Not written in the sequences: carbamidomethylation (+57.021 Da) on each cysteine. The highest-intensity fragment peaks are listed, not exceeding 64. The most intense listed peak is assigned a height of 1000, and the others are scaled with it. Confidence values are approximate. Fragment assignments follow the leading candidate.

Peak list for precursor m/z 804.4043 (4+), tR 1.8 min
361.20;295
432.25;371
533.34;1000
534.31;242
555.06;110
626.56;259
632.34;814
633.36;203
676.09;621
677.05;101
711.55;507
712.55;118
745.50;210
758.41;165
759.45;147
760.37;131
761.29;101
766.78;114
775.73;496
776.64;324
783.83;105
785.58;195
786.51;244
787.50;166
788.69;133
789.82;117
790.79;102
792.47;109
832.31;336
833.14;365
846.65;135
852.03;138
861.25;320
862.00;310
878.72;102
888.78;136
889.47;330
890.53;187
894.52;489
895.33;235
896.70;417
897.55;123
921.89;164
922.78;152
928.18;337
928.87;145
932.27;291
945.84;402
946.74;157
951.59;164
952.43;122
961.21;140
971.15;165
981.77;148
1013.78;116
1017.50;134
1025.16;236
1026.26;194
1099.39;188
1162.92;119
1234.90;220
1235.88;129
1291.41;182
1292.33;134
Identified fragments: y5 (533.34), y6 (632.34), y13 2+ (711.55), y14 2+ (775.73), y16 2+ (896.70), y4 (432.25), y15 2+ (832.31), y9 (889.47), y3 (361.20), y17 2+ (932.27), y5 M+1 (534.31), y7 (745.50), y6 M+1 (633.36), y9 M+1 (890.53), y18 2+ (981.77), y10 (1017.50)
Leading candidate: KH(ox)EIISEAEAEVAEIQEQFQSGLVTAGER, 30%

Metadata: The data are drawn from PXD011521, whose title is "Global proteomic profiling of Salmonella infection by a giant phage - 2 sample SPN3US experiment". Cleavage enzyme: trypsin. Spectrometer: LTQ Orbitrap Velos. Fragment tolerance: 0.5 m/z.